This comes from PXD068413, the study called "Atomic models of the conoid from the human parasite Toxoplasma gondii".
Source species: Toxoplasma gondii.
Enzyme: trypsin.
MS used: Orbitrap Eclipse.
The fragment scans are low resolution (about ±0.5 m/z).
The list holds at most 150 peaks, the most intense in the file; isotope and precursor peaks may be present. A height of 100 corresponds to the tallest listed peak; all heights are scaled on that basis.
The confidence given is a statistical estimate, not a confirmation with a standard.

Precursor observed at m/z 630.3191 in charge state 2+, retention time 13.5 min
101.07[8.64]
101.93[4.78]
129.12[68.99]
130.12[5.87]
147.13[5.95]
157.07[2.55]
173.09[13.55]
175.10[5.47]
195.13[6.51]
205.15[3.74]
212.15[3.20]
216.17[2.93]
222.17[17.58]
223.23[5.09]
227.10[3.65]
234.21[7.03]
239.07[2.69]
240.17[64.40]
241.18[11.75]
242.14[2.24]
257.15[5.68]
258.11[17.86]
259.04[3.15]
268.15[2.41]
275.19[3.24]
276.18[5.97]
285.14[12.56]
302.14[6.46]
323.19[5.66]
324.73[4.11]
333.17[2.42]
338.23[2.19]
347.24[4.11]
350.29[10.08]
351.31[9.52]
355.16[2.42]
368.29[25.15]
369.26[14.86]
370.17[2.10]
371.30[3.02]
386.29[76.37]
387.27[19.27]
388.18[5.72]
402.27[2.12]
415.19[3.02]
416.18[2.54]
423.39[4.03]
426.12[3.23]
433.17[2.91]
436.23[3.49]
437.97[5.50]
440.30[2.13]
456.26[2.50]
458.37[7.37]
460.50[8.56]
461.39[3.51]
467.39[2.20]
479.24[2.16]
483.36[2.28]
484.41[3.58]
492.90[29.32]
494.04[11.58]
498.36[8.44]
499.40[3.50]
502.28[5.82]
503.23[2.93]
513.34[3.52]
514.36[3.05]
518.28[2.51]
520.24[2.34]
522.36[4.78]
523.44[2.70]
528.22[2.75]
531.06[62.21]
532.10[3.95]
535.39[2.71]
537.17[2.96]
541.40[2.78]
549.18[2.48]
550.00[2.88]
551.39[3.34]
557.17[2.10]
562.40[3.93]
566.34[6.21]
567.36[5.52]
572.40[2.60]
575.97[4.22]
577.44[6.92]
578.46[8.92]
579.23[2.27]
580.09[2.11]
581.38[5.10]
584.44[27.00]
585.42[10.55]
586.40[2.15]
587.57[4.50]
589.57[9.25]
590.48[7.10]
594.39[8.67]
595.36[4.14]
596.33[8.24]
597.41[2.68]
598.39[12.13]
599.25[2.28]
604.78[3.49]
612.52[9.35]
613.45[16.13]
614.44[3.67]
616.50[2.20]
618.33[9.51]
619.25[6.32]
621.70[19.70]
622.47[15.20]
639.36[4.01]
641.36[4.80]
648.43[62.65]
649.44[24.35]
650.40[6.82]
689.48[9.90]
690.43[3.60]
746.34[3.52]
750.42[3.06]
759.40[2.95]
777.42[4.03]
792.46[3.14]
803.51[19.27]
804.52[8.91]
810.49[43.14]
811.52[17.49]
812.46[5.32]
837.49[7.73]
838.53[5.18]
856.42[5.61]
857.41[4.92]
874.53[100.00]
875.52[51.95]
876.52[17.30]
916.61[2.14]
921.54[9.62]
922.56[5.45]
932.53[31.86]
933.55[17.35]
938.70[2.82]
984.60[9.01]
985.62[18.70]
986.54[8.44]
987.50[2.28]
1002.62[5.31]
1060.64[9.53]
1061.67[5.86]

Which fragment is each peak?
129.12: y1-H2O | 147.13: y1 | 234.21: y2 | 240.17: b2-H2O | 258.11: b2 | 347.24: y3 | 368.29: b3-H2O | 386.29: b3 | 387.27: b3 iso1 | 483.36: b4 | 551.39: y5 | 594.39: b5-H2O | 612.52: b5 | 621.70: p-H2O++ | 648.43: y6 | 649.44: y6 iso1 | 759.40: y7-H2O | 777.42: y7 | 874.53: y8 | 875.52: y8 iso1 | 984.60: y9-H2O | 985.62: y9-NH3 | 986.54: y9-NH3 iso1 | 1002.62: y9

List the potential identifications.
EKQPEPGM[Oxidation]LSK
Chance of being right: 0.98

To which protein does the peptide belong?
Uncharacterized protein (TGRH88_081010, A0A7J6K6Z7), residues 226 to 236.